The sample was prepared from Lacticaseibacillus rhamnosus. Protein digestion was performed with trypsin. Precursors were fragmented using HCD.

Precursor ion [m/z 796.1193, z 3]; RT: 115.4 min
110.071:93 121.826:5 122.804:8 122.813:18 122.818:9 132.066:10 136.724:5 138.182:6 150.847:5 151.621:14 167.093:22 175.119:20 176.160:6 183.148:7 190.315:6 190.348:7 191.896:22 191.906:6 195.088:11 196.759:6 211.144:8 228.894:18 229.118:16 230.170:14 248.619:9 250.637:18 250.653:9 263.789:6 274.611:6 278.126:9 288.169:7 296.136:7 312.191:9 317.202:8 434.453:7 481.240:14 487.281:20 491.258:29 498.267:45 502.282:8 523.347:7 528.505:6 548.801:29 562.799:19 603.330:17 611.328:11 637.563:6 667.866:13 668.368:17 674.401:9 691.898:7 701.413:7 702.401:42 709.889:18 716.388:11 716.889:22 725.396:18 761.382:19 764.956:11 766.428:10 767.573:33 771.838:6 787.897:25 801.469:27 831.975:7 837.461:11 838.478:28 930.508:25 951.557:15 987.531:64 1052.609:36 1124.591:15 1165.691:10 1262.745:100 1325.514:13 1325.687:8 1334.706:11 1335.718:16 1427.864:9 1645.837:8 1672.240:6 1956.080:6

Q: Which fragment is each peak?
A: y1 +R = 175.119; y4 +PPE = 498.267; y6 +NL = 725.396; y7 +L = 838.478; y8 +I = 951.557; y9 +T = 1052.609; y10 +L = 1165.691; y11 +P = 1262.745; b1 +(tmt)-S = 317.202; b3 +AN = 502.282; b4 +T = 603.330; b5 +V = 702.401; b6 +V = 801.469; b7 +E = 930.508; b8 +G = 987.531; b9 +H = 1124.591; b9++ = 562.799; b10++ +P = 611.328; b11++ +L = 667.866; y4-NH3 = 481.240; y12-NH3++ = 691.898; a5 = 674.401; internal GH-CO = 167.093; internal PL-CO = 183.148; internal GH = 195.088; internal PL = 211.144; internal VE = 229.118; internal PLT = 312.191; imm. H = 110.071; tag ion = 230.170; b11++ isotope = 668.368

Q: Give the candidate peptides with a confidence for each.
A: (tmt)-SANTVVEGHPLTILNLPPER
Confidence: 0.99

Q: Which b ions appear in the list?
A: b1, b3, b4, b5, b6, b7, b8, b9, b10 and b11.

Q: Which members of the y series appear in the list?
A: y1, y4, y6, y7, y8, y9, y10 and y11.

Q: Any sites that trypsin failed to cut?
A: Zero missed sites.

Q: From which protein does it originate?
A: Aminopeptidase (HWN39_08675, A0A7Y7QGB1), residues 280 to 299; number of other genes with the same peptide: 1.